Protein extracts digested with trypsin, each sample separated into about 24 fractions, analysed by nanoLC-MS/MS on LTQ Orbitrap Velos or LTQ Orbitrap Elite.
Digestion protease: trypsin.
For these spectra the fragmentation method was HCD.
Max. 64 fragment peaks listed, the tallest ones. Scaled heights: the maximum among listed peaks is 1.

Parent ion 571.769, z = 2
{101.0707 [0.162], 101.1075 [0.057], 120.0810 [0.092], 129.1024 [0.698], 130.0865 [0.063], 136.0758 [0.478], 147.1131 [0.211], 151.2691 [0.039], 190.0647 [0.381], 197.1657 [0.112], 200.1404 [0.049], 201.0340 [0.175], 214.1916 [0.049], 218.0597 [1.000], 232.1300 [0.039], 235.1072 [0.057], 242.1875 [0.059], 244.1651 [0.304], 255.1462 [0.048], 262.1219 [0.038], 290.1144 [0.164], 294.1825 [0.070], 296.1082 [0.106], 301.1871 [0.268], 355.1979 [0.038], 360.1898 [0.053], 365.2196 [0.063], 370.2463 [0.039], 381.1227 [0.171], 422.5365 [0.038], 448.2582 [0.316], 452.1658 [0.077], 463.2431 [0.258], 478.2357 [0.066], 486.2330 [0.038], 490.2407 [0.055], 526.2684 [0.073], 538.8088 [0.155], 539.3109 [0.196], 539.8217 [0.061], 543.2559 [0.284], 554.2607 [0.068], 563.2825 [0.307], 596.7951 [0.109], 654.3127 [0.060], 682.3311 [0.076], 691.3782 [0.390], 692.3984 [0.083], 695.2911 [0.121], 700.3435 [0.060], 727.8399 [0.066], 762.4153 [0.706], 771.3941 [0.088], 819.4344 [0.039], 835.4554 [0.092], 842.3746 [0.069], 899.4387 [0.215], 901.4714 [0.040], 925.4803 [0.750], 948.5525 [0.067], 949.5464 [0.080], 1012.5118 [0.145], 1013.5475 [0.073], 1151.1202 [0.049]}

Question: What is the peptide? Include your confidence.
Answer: GC[Carbamidomethyl]YAKN[Deamidated]FGPK
Reliability: high

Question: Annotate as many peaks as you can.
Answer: 218.06: b2, 925.48: y8, 762.42: y7, 129.10: y1-H2O, 136.08: immonium Y, 691.38: y6, 190.06: a2, 448.26: y4, 563.28: y5, 244.17: y2, 543.26: y9²⁺, 301.19: y3, 463.24: y8²⁺, 147.11: y1, 381.12: b3, 120.08: immonium F, 130.09: y1-NH3, 101.11: immonium K, 235.11: internal-YA, 200.14: internal-AK

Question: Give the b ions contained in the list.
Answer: b2 and b3.

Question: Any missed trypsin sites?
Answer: 1, namely after K5.